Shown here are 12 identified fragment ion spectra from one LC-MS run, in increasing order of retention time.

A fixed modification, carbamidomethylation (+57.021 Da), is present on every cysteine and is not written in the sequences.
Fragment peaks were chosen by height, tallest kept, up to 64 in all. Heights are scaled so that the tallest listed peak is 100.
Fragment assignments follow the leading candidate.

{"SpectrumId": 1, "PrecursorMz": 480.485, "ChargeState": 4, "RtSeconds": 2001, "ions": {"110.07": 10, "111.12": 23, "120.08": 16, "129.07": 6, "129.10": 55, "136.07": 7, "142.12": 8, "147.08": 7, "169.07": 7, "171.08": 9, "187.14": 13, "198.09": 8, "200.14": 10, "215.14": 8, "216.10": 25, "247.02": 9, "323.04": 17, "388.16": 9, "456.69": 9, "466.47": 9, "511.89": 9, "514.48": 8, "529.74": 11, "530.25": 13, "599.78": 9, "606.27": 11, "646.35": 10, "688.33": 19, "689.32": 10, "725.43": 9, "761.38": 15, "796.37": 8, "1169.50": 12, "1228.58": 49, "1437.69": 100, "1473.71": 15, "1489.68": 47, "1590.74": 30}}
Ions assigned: {"y1": 147.08, "y6": 646.35, "y7": 761.38, "y9^2": 529.74, "y11": 1228.58, "y12^2": 688.33, "y13": 1489.68, "y14": 1590.74, "b2": 215.14, "y1-H2O": 129.07, "y11-NH3^2": 606.27, "a2": 187.14, "immonium H": 110.07, "immonium F": 120.08}
Ranked matches: {"ITNTNFGICHDAGRSKQ": "99%"}
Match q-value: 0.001 | Stretches of unproven order: I1-T2, G7-I8, C9-H10, A12-K16

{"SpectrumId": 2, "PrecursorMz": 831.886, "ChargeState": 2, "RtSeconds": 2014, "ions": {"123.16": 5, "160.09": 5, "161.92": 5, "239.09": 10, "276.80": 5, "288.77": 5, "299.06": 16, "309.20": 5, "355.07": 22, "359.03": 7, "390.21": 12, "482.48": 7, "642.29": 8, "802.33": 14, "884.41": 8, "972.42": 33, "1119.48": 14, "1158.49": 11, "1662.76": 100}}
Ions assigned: {"y4": 390.21, "y6": 642.29, "y7": 802.33, "y9": 972.42, "y10": 1119.48, "parent": 1662.76}
Ranked matches: {"ITNTNFGICHDAGRS": "90%"}
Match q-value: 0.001 | Stretches of unproven order: I1-N5, G7-I8, H10-D11, A12-S15

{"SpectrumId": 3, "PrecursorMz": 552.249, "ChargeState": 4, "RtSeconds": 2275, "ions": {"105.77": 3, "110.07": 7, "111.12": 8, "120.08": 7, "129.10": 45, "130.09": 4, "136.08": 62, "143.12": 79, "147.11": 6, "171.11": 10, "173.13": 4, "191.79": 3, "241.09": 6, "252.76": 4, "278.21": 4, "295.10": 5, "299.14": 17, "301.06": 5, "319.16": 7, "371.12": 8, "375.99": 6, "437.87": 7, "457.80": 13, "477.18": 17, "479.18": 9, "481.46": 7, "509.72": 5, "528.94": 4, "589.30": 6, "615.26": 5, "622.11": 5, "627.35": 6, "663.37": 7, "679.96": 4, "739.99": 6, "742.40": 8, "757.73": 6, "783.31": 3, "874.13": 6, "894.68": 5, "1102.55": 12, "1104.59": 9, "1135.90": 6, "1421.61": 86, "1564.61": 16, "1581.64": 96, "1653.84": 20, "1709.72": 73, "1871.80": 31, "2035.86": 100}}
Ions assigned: {"y1": 147.11, "y3": 319.16, "y12": 1421.61, "y13": 1581.64, "y14": 1709.72, "y16": 2035.86, "y16^4": 509.72, "b2": 171.11, "y1-H2O": 129.10, "y1-NH3": 130.09, "y13-NH3": 1564.61, "a2": 143.12, "immonium Y": 136.08}
Ranked matches: {"GIYYKCPCERGLTCEGDK": "90%"}
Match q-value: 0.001 | Stretches of unproven order: G1-I2, P7-E15, G16-D17

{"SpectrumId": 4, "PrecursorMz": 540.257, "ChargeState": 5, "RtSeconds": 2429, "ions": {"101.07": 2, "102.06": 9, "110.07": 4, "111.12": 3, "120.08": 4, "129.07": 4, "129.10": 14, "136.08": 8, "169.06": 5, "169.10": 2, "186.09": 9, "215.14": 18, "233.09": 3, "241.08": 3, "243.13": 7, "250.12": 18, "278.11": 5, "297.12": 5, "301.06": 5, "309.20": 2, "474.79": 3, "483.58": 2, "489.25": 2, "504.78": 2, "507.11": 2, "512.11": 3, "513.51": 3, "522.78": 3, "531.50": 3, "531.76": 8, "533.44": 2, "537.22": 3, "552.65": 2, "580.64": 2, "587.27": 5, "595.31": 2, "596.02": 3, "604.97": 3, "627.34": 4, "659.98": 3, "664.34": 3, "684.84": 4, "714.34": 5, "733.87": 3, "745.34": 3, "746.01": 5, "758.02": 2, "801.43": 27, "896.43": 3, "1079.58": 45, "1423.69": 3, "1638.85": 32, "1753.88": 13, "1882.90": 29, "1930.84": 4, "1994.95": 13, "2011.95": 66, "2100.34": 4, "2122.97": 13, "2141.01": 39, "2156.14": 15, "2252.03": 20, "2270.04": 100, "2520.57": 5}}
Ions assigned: {"y8^2": 474.79, "y11^2": 627.34, "y14": 1638.85, "y15": 1753.88, "y16": 1882.90, "y17": 2011.95, "y18": 2141.01, "y18^3": 714.34, "y19": 2270.04, "b2": 243.13, "y17-NH3": 1994.95, "y18-H2O": 2122.97, "y19-H2O": 2252.03, "a2": 215.14, "internal GQ": 186.09, "immonium Q": 101.07, "immonium E": 102.06, "immonium F": 120.08}
Ranked matches: {"LEGQEEEEDNRDSSMKLSFRARA": "90%"}
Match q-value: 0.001 | Stretches of unproven order: L1-E2, G3-Q4, N10-D12, S13-M15, K16-A23

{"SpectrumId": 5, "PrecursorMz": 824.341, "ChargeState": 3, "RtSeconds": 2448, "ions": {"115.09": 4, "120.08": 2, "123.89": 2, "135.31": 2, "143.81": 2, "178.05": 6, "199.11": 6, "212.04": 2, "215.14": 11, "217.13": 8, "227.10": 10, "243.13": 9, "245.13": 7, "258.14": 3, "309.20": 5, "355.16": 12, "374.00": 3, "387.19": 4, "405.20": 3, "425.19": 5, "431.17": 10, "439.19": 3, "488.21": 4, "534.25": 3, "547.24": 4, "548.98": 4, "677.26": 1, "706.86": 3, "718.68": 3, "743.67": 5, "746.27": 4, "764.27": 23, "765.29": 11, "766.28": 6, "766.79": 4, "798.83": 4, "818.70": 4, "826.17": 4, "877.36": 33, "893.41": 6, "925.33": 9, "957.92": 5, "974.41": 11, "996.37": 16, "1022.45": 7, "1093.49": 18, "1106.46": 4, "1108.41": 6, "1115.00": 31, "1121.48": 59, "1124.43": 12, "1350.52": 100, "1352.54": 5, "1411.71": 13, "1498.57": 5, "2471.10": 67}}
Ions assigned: {"y3": 405.20, "y4": 534.25, "y7": 925.33, "y8": 996.37, "y9": 1124.43, "y11": 1350.52, "b6": 764.27, "b7": 877.36, "b7^2": 439.19, "b8": 974.41, "b9": 1121.48, "y2-H2O": 258.14, "y3-H2O": 387.19, "b6-H2O": 746.27, "a9": 1093.49, "internal PE-CO": 199.11, "internal PF-CO": 217.13, "internal PE": 227.10, "internal PF": 245.13, "internal PEQ": 355.16, "immonium F": 120.08}
Ranked matches: {"TARCCDLPFPEQACCAEEEK": "90%"}
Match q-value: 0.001 | Stretches of unproven order: T1-D6, P10-E11, C14-A16, E18-K20

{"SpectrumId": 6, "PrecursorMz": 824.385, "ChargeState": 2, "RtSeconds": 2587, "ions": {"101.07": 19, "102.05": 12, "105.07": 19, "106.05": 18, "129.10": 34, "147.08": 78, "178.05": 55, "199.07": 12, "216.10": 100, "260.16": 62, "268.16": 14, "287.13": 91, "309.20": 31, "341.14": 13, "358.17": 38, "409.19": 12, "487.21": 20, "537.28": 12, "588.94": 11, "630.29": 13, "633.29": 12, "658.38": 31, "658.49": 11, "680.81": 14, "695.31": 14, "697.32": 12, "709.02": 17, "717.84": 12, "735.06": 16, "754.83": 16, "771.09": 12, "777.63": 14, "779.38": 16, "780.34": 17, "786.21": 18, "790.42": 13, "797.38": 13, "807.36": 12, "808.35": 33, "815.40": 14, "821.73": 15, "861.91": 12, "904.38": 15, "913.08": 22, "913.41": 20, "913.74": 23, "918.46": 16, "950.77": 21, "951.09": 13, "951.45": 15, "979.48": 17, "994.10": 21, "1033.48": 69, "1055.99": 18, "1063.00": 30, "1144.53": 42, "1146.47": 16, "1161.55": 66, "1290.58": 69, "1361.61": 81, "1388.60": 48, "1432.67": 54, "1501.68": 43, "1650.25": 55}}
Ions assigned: {"y1": 147.08, "y2": 260.16, "y5": 658.38, "y7": 918.46, "y8": 1033.48, "y9": 1161.55, "y10": 1290.58, "y11": 1361.61, "y12": 1432.67, "b2": 216.10, "b3": 287.13, "b4": 358.17, "b5": 487.21, "b10": 1146.47, "b11^2": 630.29, "b12": 1388.60, "b13": 1501.68, "y9-NH3": 1144.53, "b2-NH3": 199.07, "b4-NH3": 341.14, "immonium Q": 101.07, "immonium E": 102.05}
Ranked matches: {"SQAAEQDEMRLELQ": "99%"}
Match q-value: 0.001 | Stretches of unproven order: S1-Q2, E8-M9

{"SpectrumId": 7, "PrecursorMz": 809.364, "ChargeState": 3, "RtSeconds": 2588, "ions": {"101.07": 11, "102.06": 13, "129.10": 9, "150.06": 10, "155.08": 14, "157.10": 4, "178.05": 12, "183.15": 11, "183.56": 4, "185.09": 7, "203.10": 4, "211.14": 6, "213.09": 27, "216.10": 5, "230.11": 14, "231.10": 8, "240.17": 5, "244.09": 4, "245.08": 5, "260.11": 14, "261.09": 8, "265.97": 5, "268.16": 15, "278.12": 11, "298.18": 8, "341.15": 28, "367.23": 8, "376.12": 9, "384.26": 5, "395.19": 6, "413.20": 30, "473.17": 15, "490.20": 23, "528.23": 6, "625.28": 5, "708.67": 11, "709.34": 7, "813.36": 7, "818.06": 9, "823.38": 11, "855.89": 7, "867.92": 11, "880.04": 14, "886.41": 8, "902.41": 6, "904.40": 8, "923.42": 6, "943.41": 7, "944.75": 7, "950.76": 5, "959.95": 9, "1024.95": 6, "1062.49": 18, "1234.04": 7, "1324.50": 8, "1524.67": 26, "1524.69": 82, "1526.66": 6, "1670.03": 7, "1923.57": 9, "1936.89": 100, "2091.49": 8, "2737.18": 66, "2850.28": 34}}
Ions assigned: {"y1": 150.06, "y2": 278.12, "y4": 490.20, "b2": 231.10, "b14": 1524.69, "b16^2": 867.92, "b18": 1936.89, "y2-H2O": 260.11, "y2-NH3": 261.09, "y3-NH3": 376.12, "y4-NH3": 473.17, "b2-H2O": 213.09, "b18-H2O^2": 959.95, "a2": 203.10, "internal PLS": 298.18, "internal PDQ": 341.15, "internal DPLS": 413.20, "internal PLSDPD": 625.28, "immonium Q": 101.07, "immonium E": 102.06}
Ranked matches: {"TEEKSRSFSASQADPLSDPDQM": "90%"}
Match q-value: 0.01 | Stretches of unproven order: T1-E2, E3-D14, P15-L16, S17-D18, P19-D20

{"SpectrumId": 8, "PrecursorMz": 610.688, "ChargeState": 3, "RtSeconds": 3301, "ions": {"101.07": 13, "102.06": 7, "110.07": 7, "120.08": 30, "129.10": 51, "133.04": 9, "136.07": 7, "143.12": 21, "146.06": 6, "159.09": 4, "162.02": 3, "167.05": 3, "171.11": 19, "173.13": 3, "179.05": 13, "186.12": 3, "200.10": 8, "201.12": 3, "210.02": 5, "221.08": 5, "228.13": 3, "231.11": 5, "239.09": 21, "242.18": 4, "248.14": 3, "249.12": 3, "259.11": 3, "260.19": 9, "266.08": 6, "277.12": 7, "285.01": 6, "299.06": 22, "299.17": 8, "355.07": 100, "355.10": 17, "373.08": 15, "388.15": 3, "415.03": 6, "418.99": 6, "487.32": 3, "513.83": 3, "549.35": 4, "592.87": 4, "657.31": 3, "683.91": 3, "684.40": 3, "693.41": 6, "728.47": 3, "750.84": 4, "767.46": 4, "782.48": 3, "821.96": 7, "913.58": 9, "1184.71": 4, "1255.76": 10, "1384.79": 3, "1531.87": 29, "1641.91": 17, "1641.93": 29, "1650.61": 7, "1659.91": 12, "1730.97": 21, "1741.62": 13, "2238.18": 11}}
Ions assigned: {"y2": 260.19, "y4": 487.32, "y6": 728.47, "y8": 913.58, "y9^2": 513.83, "y10^2": 549.35, "y11^2": 592.87, "y12": 1255.76, "y14": 1531.87, "y16": 1730.97, "b2": 171.11, "b3": 299.17, "y2-H2O": 242.18, "y15-H2O": 1641.93, "y15-NH3^2": 821.96, "a2": 143.12, "immonium Q": 101.07, "immonium E": 102.06, "immonium F": 120.08}
Ranked matches: {"VAQFEASALGKQLNLKL": "99%"}
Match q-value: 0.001 | Stretches of unproven order: F4-E5, G10-K11, Q12-L13, N14-L15, K16-L17

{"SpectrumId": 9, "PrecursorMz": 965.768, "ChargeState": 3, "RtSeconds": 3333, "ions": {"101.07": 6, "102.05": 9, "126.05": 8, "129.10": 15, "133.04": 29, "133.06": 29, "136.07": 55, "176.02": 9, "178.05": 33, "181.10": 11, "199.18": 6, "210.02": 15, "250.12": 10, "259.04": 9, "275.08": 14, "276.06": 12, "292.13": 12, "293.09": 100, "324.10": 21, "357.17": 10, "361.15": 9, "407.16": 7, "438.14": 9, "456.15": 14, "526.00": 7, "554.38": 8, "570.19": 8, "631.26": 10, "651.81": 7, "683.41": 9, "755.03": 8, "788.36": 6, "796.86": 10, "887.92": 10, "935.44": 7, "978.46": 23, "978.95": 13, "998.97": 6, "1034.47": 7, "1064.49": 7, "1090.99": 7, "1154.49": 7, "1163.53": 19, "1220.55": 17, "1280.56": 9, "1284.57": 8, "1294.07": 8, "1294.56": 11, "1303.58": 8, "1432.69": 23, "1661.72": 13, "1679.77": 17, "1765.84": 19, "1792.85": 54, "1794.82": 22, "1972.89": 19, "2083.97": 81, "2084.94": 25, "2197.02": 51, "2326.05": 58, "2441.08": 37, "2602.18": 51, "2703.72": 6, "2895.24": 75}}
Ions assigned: {"y1": 133.06, "y2": 293.09, "y3": 456.15, "y4": 570.19, "y10": 1303.58, "b5": 554.38, "b6": 683.41, "b12": 1432.69, "b13^2": 796.86, "b14": 1679.77, "b15": 1792.85, "b16^2": 978.46, "b17": 2083.97, "b18": 2197.02, "b19": 2326.05, "b19^2": 1163.53, "b20^2": 1220.55, "y2-H2O": 275.08, "y2-NH3": 276.06, "y3-H2O": 438.14, "b11-NH3^2": 651.81, "b13-NH3^2": 788.36, "b14-H2O": 1661.72, "b15-H2O^2": 887.92, "internal YQ": 292.13, "internal YC": 324.10, "internal VEQ": 357.17, "internal SIC": 361.15, "internal ENY": 407.16, "immonium Q": 101.07, "immonium E": 102.05, "immonium C(cam)": 133.04, "immonium Y": 136.07}
Ranked matches: {"KRGIVEQCCTSICSLYQLENYCN": "99%"}
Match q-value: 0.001 | Stretches of unproven order: K1-V5, Q7-I12

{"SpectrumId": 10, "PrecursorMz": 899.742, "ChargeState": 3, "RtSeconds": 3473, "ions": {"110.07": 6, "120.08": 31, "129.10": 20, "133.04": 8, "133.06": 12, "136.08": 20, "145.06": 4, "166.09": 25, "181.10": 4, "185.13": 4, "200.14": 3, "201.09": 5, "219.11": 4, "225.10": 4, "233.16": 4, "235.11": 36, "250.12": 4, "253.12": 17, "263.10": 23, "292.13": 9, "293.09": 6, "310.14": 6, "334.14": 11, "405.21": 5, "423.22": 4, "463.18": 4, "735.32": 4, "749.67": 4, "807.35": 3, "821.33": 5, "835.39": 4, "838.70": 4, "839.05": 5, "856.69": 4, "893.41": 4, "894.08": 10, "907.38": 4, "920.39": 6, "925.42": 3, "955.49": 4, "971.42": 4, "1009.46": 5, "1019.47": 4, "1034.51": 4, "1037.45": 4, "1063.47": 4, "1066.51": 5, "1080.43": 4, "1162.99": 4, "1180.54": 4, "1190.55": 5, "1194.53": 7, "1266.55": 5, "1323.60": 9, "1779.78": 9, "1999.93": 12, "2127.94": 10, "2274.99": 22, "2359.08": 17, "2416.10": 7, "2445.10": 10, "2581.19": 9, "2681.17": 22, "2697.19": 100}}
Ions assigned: {"y1": 166.09, "y2": 253.12, "y3": 310.14, "y4": 423.22, "y9": 955.49, "b2": 263.10, "b3": 334.14, "b4": 463.18, "b7": 821.33, "b8": 920.39, "b9": 1080.43, "b13^2": 807.35, "b15^2": 907.38, "b18": 2127.94, "b19": 2274.99, "b20^2": 1194.53, "b21": 2445.10, "b22^2": 1266.55, "y3-H2O": 292.13, "y4-H2O": 405.21, "y10-H2O": 1066.51, "a2": 235.11, "parent-NH3^3": 894.08, "internal GS": 145.06, "internal AK": 200.14, "internal AE": 201.09, "internal FA": 219.11, "immonium F": 120.08, "immonium C(cam)": 133.04, "immonium Y": 136.08}
Ranked matches: {"DFAEDKDVCKNYQEAKDAFLGSF": "99%"}
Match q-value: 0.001 | Stretches of unproven order: D1-F2, D5-D7, K10-Q13, K16-A18

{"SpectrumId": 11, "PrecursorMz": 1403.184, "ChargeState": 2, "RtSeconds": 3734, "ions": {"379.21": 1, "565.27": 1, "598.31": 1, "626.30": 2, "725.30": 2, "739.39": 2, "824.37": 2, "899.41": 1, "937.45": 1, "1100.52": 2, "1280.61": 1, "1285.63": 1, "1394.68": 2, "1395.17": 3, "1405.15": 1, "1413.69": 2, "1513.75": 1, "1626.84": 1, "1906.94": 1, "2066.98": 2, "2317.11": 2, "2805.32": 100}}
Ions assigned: {"y3": 379.21, "y5": 565.27, "y6": 725.30, "y7": 824.37, "y8": 937.45, "y9": 1100.52, "y12": 1413.69, "y17": 1906.94, "y18": 2066.98, "y20": 2317.11, "b5": 626.30, "b6": 739.39, "b7": 899.41, "a5": 598.31, "parent-NH3^2": 1394.68, "parent-NH3^2 M+1": 1395.17}
Ranked matches: {"FVNQHLCGSHLVEALYLVCGERGF": "90%"}
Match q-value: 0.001 | Stretches of unproven order: F1-Q4, G8-V12, E13-L15, G20-E21, R22-F24

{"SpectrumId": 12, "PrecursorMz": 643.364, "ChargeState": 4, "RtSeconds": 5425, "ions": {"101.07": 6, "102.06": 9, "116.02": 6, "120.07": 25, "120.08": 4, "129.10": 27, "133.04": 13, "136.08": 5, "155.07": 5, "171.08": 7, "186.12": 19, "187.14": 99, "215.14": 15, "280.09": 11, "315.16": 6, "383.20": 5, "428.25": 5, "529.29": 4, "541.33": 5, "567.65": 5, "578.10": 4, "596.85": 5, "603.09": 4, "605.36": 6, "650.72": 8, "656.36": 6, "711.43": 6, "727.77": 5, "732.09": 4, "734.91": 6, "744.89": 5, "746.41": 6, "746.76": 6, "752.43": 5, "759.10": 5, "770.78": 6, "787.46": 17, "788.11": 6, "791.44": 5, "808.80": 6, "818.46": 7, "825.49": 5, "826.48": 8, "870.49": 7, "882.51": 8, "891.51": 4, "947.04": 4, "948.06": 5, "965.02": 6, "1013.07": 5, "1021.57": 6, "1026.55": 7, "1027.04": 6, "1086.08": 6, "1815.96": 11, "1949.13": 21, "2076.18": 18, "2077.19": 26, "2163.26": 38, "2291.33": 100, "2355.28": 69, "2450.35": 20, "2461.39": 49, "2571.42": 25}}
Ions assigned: {"y1": 120.07, "y2": 280.09, "y12^2": 744.89, "y14^3": 567.65, "y15": 1815.96, "y16^2": 965.02, "y17^2": 1021.57, "y18^2": 1086.08, "b2": 215.14, "b5": 529.29, "b8": 870.49, "b19": 2163.26, "b20": 2291.33, "y1-H2O": 102.06, "y17-NH3^2": 1013.07, "a2": 187.14, "internal GK": 186.12, "internal GKE": 315.16, "internal IGKE": 428.25, "immonium Q": 101.07, "immonium C(cam)": 133.04}
Ranked matches: {"TIGKEIIDLVLDRIRKLADQCT": "90%"}
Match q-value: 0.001 | Stretches of unproven order: T1-I2, G3-K4, L9-V10, L11-D19

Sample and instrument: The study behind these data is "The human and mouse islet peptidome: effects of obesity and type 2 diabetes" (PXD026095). The study covers Homo sapiens and Mus musculus. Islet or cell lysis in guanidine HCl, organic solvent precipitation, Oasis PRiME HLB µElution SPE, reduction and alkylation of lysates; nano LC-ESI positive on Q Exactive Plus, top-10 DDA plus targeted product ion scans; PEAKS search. The spectra come from peptides that were not subjected to protease digestion.